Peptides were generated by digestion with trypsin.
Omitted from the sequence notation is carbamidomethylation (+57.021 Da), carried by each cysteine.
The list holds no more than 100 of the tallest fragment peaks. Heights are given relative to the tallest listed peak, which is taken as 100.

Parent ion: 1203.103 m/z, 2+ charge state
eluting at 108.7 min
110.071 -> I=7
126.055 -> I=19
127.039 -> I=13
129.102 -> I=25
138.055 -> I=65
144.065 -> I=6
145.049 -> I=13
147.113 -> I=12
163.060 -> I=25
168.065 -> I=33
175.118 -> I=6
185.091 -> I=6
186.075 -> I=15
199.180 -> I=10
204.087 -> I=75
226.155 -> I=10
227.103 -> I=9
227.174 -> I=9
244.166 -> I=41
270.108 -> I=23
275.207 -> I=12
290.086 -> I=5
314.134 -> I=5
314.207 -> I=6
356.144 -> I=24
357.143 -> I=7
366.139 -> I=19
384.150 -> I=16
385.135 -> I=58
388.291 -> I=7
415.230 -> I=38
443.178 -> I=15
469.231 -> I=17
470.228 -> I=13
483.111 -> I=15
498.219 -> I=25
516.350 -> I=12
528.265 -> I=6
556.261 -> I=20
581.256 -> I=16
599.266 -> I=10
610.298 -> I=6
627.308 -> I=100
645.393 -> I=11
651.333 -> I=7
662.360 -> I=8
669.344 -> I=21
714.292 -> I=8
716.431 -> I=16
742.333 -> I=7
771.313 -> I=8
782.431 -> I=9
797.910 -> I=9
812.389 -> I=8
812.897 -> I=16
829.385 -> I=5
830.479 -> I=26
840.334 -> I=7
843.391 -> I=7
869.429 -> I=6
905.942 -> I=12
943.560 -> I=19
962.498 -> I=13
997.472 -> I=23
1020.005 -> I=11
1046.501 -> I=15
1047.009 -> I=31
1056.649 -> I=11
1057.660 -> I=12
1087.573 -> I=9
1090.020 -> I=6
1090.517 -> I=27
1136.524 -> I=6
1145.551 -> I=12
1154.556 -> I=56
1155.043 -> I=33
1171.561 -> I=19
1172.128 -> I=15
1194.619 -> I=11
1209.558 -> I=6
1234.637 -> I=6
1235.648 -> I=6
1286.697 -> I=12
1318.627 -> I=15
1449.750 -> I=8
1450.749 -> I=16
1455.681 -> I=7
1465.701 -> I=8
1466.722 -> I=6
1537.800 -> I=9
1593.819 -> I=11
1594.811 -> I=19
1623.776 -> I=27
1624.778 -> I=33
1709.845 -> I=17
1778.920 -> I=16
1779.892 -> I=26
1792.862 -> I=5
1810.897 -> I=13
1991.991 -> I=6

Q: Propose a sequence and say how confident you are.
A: LISPEELPAHFGGTLTDPDGNPK - near certain, 99%

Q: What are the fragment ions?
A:
m/z 147.113: y1
m/z 244.166: y2
m/z 415.230: y4
m/z 627.308: y6
m/z 742.333: y7
m/z 843.391: y8
m/z 1171.561: y12
m/z 1318.627: y13
m/z 1455.681: y14
m/z 1623.776: y16
m/z 812.389: y16++
m/z 1046.501: y20++
m/z 1090.020: y21++
m/z 227.174: b2
m/z 314.207: b3
m/z 669.344: b6
m/z 782.431: b7
m/z 1087.573: b10
m/z 1234.637: b11
m/z 1449.750: b14
m/z 129.102: y1-H2O
m/z 226.155: y2-H2O
m/z 651.333: b6-H2O
m/z 199.180: a2
m/z 270.108: int. PDG
m/z 314.134: int. SPE
m/z 356.144: int. PEE
m/z 384.150: int. PDGN
m/z 385.135: int. DPDG
m/z 443.178: int. SPEE
m/z 469.231: int. PEEL
m/z 110.071: imm. H
m/z 1047.009: y20++ iso1
m/z 1235.648: b11 iso1
m/z 1624.778: y16 iso1

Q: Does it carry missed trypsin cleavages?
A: None present.